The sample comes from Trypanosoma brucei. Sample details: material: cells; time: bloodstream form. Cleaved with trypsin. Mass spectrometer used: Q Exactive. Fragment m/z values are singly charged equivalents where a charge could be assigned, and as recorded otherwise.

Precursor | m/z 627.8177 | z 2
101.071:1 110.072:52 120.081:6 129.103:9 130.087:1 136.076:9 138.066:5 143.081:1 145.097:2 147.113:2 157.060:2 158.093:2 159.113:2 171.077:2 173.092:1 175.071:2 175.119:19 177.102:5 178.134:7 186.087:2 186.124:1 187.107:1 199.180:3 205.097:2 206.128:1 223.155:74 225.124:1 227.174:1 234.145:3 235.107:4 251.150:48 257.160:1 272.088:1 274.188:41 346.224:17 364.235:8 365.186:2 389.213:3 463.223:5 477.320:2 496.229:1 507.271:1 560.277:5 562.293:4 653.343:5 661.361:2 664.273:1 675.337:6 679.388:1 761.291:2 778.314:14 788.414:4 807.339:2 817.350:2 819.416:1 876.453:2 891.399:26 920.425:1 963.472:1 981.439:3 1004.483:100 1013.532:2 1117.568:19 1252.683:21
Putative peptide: HIIINC[Carbamidomethyl]DDVR
Match confidence: confident
Modified residues: carbamidomethylation on C6 | Chemical formula: C52H87N17O17S | Calculated monoisotopic mass: 1253.6187 Da | Intensity explained: 75% | Bonds covered: 8 of 9 | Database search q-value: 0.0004 | Precursor neutral mass: 1253.621 Da
Marked peaks:
m/z 110.072: imm(H)
m/z 158.093: y1-NH3
m/z 175.119: y1
m/z 199.180: int II-CO
m/z 223.155: a2
m/z 227.174: int II
m/z 251.150: b2
m/z 257.160: y2-NH3
m/z 274.188: y2
m/z 346.224: b3-H2O
m/z 364.235: b3
m/z 389.213: y3
m/z 477.320: b4
m/z 664.273: y5
m/z 761.291: y6-NH3
m/z 778.314: y6
m/z 891.399: y7
m/z 981.439: b8
m/z 1004.483: y8
m/z 1117.568: y9